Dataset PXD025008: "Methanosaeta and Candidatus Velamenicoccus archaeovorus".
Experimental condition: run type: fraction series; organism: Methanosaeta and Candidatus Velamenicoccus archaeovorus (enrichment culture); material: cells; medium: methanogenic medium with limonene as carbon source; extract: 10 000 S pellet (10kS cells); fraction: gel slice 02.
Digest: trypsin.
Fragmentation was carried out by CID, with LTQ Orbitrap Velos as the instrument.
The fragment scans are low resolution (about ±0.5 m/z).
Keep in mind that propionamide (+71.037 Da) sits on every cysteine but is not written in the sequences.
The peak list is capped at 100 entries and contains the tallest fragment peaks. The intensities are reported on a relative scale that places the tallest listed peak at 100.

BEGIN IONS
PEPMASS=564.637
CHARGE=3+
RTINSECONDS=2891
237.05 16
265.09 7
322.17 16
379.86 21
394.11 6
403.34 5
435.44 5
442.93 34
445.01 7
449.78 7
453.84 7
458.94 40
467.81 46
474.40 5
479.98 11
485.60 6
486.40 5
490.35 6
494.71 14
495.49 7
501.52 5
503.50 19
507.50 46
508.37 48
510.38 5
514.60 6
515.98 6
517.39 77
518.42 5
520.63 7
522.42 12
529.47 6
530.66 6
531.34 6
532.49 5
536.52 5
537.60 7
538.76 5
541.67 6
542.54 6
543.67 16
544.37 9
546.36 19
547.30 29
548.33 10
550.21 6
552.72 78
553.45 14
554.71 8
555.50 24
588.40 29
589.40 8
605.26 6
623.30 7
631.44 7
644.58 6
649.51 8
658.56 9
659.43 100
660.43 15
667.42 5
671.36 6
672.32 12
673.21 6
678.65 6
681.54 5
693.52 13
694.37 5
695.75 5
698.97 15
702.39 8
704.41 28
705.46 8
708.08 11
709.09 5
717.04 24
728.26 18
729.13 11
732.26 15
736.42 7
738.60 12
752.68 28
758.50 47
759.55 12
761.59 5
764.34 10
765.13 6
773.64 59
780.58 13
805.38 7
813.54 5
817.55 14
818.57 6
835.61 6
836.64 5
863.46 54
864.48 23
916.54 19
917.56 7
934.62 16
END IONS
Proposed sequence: TRFGLETEVANDVIK (99%)
Mods: none
Monoisotopic mass: 1690.8890 Da
Matched intensity: 46%
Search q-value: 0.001
Precursor neutral mass: 1690.889 Da
Marked peaks:
- 379.86: y7++
- 458.94: b8-H2O++
- 467.81: b8++
- 474.40: y4
- 494.71: y9++
- 508.37: b9-H2O++
- 517.39: b9++
- 552.72: b10++
- 588.40: y5
- 589.40: y5 13C
- 644.58: y12++
- 658.56: b12-H2O++
- 659.43: y6
- 660.43: y6 13C
- 704.41: b6
- 705.46: b6 13C
- 708.08: b13-H2O++
- 717.04: b13++
- 758.50: y7
- 759.55: y7 13C
- 773.64: b14++
- 805.38: b7
- 934.62: b8